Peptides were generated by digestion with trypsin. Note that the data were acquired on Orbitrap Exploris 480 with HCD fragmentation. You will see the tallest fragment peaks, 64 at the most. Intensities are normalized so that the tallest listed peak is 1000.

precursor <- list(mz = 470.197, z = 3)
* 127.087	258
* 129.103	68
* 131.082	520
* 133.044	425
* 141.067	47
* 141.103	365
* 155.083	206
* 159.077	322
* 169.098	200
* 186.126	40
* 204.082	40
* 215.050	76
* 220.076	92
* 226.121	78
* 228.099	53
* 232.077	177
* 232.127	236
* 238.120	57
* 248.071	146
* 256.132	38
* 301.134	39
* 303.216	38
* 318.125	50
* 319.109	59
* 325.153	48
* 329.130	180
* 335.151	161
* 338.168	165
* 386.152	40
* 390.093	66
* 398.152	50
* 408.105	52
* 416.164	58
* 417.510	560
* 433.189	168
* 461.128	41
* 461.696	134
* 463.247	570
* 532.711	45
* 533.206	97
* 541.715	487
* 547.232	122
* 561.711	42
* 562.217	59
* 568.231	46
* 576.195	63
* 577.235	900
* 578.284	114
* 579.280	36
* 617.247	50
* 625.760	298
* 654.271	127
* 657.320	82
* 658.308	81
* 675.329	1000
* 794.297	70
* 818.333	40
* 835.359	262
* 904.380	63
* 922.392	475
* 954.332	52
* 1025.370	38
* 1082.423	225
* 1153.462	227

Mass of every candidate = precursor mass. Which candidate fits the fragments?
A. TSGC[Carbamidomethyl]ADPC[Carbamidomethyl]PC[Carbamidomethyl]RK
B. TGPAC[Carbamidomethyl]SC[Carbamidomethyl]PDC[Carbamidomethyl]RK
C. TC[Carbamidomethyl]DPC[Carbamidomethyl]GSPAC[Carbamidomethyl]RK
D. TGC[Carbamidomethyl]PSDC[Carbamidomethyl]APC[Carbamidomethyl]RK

Chosen: B (TGPAC[Carbamidomethyl]SC[Carbamidomethyl]PDC[Carbamidomethyl]RK).

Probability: 99%
Ions assigned:
mz,ion
127.09,GP-CO internal
129.10,y1-H2O+
131.08,a2+
133.04,imm(C(cam))
141.07,b2-H2O+
141.10,PA-CO internal
155.08,GP internal
159.08,b2+
169.10,PA internal
204.08,AC[Carbamidomethyl]-CO internal
220.08,C[Carbamidomethyl]S-CO internal
226.12,GPA internal
232.08,AC[Carbamidomethyl] internal
232.13,y3++
238.12,b3-H2O+
248.07,C[Carbamidomethyl]S internal
256.13,b3+
303.22,y2+
319.11,AC[Carbamidomethyl]S internal
329.13,PAC[Carbamidomethyl] internal
338.17,y5++
386.15,GPAC[Carbamidomethyl] internal
390.09,C[Carbamidomethyl]SC[Carbamidomethyl]-H2O internal
408.11,C[Carbamidomethyl]SC[Carbamidomethyl] internal
416.16,PAC[Carbamidomethyl]S internal
417.51,y10+++
461.70,y7++
463.25,y3+
532.71,y8-H2O++
533.21,y8-NH3++
541.72,y8++
568.23,y9-H2O++
576.20,PAC[Carbamidomethyl]SC[Carbamidomethyl] internal
577.24,y9++
617.25,y10-NH3++
625.76,y10++
654.27,y11++
657.32,y5-H2O+
658.31,y5-NH3+
675.33,y5+
818.33,y6-NH3+
835.36,y6+
904.38,y7-H2O+
922.39,y7+
1082.42,y8+
1153.46,y9+